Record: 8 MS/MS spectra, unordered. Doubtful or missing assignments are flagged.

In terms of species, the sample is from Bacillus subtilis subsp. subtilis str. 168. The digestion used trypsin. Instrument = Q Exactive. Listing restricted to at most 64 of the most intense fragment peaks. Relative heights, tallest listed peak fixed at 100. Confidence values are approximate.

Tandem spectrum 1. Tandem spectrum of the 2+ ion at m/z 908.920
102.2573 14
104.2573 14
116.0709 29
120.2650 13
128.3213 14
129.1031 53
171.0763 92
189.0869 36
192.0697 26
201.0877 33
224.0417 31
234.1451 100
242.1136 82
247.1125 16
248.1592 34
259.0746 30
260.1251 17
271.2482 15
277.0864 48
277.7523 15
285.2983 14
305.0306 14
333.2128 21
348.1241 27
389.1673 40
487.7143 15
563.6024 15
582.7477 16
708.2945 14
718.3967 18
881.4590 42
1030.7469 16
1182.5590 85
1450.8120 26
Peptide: TSAEM[Oxidation]VDWYE[Methyl]ELVSK [low]; or TSAEM[Oxidation]VDWYEE[Methyl]LVSK [low]
Localization is not certain.
Organism: Bacillus subtilis
Measured neutral mass: 1815.825 Da
Ions assigned under the best match:
m/z 129.1031: y1-H2O
m/z 171.0763: b2-H2O
m/z 189.0869: b2
m/z 201.0877: int(AE)
m/z 234.1451: y2
m/z 242.1136: b3-H2O
m/z 247.1125: int(M[Oxidation]V)
m/z 259.0746: int(EM[Oxidation]-H2O)
m/z 260.1251: b3
m/z 277.0864: int(EM[Oxidation])
m/z 333.2128: y3
m/z 348.1241: int(AEM[Oxidation])
m/z 389.1673: b4
m/z 718.3967: y6
m/z 881.4590: y7
m/z 1182.5590: y9

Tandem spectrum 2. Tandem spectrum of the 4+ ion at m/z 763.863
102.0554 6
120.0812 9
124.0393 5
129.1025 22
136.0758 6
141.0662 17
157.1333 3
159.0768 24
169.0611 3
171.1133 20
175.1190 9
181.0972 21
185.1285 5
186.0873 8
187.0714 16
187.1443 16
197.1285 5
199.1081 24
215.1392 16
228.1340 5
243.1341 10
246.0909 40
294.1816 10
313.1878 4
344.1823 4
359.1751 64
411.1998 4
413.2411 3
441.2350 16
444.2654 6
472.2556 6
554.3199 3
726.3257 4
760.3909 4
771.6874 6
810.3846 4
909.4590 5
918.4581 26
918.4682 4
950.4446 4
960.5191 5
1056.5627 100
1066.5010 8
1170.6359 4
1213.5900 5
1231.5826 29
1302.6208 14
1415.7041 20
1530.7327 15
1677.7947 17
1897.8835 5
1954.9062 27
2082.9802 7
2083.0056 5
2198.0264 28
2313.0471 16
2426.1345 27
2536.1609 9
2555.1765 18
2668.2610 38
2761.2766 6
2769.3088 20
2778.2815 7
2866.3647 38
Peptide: GEPTLELN[+0.9840]DKGGYFDLAPTDLGENC[+71.0371]RR [fairly high]
Organism: Bacillus subtilis
Measured neutral mass: 3051.423 Da
Ions assigned:
m/z 102.0554: imm. E
m/z 120.0812: imm. F
m/z 136.0758: imm. Y
m/z 157.1333: int(LA-CO)
m/z 159.0768: a2
m/z 169.0611: b2-H2O
m/z 171.1133: int(LG)
m/z 175.1190: y1
m/z 181.0972: int(PT-H2O)
m/z 185.1285: int(LA)
m/z 187.0714: b2
m/z 187.1443: int(TL-CO)
m/z 197.1285: int(TL-H2O)
m/z 199.1081: int(PT)
m/z 215.1392: int(TL)
m/z 243.1341: int(LE)
m/z 344.1823: int(TLE)
m/z 411.1998: y10+++
m/z 441.2350: int(EPTL)
m/z 554.3199: int(PTLEL)
m/z 771.6874: y20+++
m/z 918.4581: y7
m/z 1231.5826: y10
m/z 1302.6208: y11
m/z 1415.7041: y12
m/z 1530.7327: y13
m/z 1677.7947: y14
m/z 1897.8835: y16
m/z 1954.9062: y17
m/z 2083.0056: y18
m/z 2198.0264: y19
m/z 2313.0471: y20
m/z 2426.1345: y21
m/z 2555.1765: y22
m/z 2668.2610: y23
m/z 2769.3088: y24
m/z 2866.3647: y25

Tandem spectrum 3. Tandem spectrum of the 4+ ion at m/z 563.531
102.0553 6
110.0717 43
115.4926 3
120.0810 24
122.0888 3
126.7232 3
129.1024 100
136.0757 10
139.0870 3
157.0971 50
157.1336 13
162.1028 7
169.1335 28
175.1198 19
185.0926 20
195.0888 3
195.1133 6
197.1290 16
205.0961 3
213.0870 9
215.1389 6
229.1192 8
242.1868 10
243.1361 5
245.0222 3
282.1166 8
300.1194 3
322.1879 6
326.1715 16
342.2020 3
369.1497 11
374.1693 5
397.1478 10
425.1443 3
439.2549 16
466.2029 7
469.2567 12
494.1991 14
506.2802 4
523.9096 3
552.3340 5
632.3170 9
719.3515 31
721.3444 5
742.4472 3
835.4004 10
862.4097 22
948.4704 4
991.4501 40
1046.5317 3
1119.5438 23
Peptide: SPDSGHPVELIKEE[Methyl]SYFFR [fairly high]; or SPDSGHPVELIKE[Methyl]ESYFFR [very low]
Localization is not certain.
Modified residues: methylation on E14
Organism: Bacillus subtilis
Measured neutral mass: 2250.095 Da
Ions assigned under the best match:
m/z 102.0553: imm. E
m/z 110.0717: imm. H
m/z 120.0810: imm. F
m/z 136.0757: imm. Y
m/z 157.0971: a2
m/z 169.1335: int(PV-CO)
m/z 175.1198: y1
m/z 185.0926: b2
m/z 195.0888: int(GH)
m/z 197.1290: int(PV)
m/z 213.0870: int(PD)
m/z 215.1389: int(EL-CO)
m/z 229.1192: int(VE)
m/z 242.1868: int(IK)
m/z 243.1361: int(EL)
m/z 282.1166: b6-H2O++
m/z 300.1194: b3
m/z 322.1879: y2
m/z 326.1715: int(PVE)
m/z 342.2020: int(VEL)
m/z 397.1478: int(DSGH)
m/z 439.2549: int(PVEL)
m/z 469.2567: y3
m/z 494.1991: int(PDSGH)
m/z 632.3170: y4
m/z 719.3515: y5
m/z 862.4097: y6
m/z 991.4501: y7
m/z 1119.5438: y8

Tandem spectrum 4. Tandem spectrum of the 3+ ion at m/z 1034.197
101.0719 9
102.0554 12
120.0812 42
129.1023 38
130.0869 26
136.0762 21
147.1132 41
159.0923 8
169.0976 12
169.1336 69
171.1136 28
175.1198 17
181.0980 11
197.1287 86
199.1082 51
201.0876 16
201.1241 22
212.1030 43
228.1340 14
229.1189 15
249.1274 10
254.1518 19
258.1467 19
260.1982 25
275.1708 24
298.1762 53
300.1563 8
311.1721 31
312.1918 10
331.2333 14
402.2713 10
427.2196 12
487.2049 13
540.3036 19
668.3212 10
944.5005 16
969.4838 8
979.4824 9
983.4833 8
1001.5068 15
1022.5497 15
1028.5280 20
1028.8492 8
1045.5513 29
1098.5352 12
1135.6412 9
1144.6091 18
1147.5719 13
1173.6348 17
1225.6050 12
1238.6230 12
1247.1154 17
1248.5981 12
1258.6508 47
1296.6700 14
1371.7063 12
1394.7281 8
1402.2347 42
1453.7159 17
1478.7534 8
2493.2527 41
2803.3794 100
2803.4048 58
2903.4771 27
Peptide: VPTPNVSLVDLVAELNQEVTAEEVNAALK with a calcium ion in place of two protons (+37.947 Da) (unlocalised) [low]
Measured neutral mass: 3099.569 Da
Ions assigned:
m/z 101.0719: imm. Q
m/z 102.0554: imm. E
m/z 129.1023: y1-H2O
m/z 130.0869: y1-NH3
m/z 147.1132: y1
m/z 169.1336: a2
m/z 197.1287: b2
m/z 260.1982: y2
m/z 298.1762: b3
m/z 311.1721: int(PNV)
m/z 331.2333: y3
m/z 402.2713: y4
m/z 944.5005: y9
m/z 983.4833: y18++
m/z 1022.5497: b10
m/z 1028.5280: parent-NH3+++
m/z 1045.5513: y10
m/z 1135.6412: b11
m/z 1144.6091: y11
m/z 1238.6230: y23-NH3++
m/z 1247.1154: y23++
m/z 1296.6700: y24++
m/z 2493.2527: y23
m/z 2803.4048: y26

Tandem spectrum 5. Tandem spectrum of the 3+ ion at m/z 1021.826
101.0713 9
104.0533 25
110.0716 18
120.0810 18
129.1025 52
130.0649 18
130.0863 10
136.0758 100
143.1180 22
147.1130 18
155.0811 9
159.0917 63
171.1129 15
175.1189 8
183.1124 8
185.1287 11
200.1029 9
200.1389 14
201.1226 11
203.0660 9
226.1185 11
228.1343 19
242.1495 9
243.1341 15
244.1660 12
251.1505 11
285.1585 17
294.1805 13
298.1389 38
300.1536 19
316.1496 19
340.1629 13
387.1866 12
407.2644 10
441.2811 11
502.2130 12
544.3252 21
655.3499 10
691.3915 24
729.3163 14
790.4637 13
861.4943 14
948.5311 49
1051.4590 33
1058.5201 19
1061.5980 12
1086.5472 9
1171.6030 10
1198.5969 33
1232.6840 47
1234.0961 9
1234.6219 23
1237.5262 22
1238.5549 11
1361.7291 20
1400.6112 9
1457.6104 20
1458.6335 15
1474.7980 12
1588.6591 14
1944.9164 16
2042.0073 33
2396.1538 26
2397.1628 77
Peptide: KLADYTDDEWYGMLEGNLSAVFHLFK picked at isotope +1 [high]
Modified residues: none
Organism: Bacillus subtilis
Measured neutral mass: 3062.456 Da (M+1 peak)
Ions assigned:
m/z 104.0533: imm. M
m/z 110.0716: imm. H
m/z 120.0810: imm. F
m/z 129.1025: y1-H2O
m/z 130.0863: y1-NH3
m/z 136.0758: imm. Y
m/z 143.1180: int(AV-CO)
m/z 147.1130: y1
m/z 159.0917: imm. W
m/z 171.1129: int(AV)
m/z 183.1124: int(LS-H2O)
m/z 185.1287: int(LA)
m/z 200.1389: int(NL-CO)
m/z 201.1226: int(LS)
m/z 228.1343: int(NL)
m/z 243.1341: int(LE)
m/z 251.1505: int(HL)
m/z 294.1805: y2
m/z 300.1536: int(LAD)
m/z 407.2644: y3
m/z 544.3252: y4
m/z 691.3915: y5
m/z 729.3163: b12++
m/z 790.4637: y6
m/z 861.4943: y7
m/z 948.5311: y8
m/z 1051.4590: b9
m/z 1061.5980: y9
m/z 1232.6840: y11
m/z 1237.5262: b10
m/z 1361.7291: y12
m/z 1400.6112: b11
m/z 1457.6104: b12
m/z 1474.7980: y13
m/z 1588.6591: b13

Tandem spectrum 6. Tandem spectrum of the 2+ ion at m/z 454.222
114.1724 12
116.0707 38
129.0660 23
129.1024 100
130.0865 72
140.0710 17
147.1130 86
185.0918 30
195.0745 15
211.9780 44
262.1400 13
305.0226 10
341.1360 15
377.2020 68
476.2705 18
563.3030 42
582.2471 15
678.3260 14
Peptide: QTDSVSE[Methyl]K [fairly high]
Modified residues: methylation on E7
Organism: Bacillus subtilis
Measured neutral mass: 906.429 Da
Ions assigned:
m/z 129.1024: y1-H2O
m/z 130.0865: y1-NH3
m/z 147.1130: y1
m/z 377.2020: y3
m/z 476.2705: y4
m/z 563.3030: y5
m/z 678.3260: y6

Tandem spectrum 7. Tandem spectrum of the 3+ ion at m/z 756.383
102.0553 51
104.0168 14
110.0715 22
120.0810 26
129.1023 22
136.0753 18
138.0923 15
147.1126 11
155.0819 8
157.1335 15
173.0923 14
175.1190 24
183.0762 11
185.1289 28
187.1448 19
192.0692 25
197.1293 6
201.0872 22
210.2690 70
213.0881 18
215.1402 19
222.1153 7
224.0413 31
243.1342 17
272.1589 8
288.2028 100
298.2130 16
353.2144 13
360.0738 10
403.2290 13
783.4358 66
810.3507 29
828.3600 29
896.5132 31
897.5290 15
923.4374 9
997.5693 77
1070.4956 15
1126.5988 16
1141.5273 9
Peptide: LASHSC[+71.0371]GTIEAETIN[-17.0265]GLIDLR [very low]
Measured neutral mass: 2266.127 Da
Ions assigned:
m/z 102.0553: imm. E
m/z 110.0715: imm. H
m/z 157.1335: a2
m/z 173.0923: int(EA-CO)
m/z 175.1190: y1
m/z 183.0762: int(EA-H2O)
m/z 185.1289: b2
m/z 187.1448: int(TI-CO)
m/z 197.1293: int(TI-H2O)
m/z 201.0872: int(EA)
m/z 215.1402: int(TI)
m/z 243.1342: int(IE)
m/z 272.1589: b3
m/z 288.2028: y2
m/z 403.2290: y3
m/z 783.4358: y7
m/z 810.3507: b8-H2O
m/z 828.3600: b8
m/z 896.5132: y8
m/z 923.4374: b9-H2O
m/z 997.5693: y9
m/z 1070.4956: b10
m/z 1126.5988: y10
m/z 1141.5273: b11

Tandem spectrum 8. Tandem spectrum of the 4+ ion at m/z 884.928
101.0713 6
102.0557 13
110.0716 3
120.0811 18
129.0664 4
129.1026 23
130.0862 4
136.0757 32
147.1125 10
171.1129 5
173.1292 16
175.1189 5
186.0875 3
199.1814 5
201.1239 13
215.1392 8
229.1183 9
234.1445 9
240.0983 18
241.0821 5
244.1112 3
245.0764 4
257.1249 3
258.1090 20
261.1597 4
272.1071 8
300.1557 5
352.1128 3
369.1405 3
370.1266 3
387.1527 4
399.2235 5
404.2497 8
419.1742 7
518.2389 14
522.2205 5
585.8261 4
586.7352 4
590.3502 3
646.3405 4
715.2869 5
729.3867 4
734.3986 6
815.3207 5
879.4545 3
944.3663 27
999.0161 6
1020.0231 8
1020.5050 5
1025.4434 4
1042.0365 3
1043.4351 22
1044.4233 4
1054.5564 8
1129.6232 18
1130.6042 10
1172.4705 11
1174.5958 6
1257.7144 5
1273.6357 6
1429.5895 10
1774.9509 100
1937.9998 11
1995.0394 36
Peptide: no confident match
Measured neutral mass: 3535.683 Da